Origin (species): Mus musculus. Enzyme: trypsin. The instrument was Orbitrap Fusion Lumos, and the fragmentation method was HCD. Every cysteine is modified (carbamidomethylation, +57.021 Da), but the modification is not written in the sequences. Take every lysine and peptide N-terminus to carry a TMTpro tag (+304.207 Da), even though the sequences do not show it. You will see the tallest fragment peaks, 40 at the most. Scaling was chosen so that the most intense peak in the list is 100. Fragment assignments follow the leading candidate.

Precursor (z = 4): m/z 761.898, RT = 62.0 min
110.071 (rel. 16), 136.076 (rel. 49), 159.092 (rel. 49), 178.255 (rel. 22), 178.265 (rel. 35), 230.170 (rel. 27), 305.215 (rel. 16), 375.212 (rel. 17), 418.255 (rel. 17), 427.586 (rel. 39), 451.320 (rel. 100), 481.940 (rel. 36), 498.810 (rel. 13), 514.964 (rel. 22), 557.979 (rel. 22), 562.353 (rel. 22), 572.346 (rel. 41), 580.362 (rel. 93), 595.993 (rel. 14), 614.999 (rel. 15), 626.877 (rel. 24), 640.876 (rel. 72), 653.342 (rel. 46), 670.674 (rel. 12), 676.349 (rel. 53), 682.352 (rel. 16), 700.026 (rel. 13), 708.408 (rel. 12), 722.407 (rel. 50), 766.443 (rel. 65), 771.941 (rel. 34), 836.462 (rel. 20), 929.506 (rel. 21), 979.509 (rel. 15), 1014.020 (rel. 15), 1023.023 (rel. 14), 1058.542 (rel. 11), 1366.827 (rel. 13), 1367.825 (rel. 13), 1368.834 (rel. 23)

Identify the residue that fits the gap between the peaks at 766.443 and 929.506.
Spacing 163.063 -> tyrosine (Y), residue mass 163.063.

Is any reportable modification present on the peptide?
None.

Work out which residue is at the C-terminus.
K (lysine).

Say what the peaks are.
451.32 y1 +K, 580.36 y2 +E, 766.44 y3 +W, 929.51 y4 +Y, 498.81 b3++ +KCV, 572.35 b4++ +F, 640.88 b5++ +H, 427.59 b5+++, 722.41 b6++ +Y, 481.94 b6+++, 771.94 b7++ +V, 514.96 b7+++, 836.46 b8++ +E, 557.98 b8+++, 595.99 b9+++ +N, 615.00 b10+++ +G, 979.51 b11++ +D, 653.34 b11+++, 1023.02 b12++ +S, 682.35 b12+++, 1058.54 b13++ +A, 562.35 y2-H2O, 375.21 y3-NH3++, 1014.02 b12-H2O++, 110.07 immonium H, 136.08 immonium Y, 159.09 immonium W, 305.22 tag ion

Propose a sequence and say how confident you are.
- KCVFHYVENGDSAYWEK (prob. 99%)

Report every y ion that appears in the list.
y1, y2, y3 and y4.

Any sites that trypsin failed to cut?
Count: 1. Location: after K1.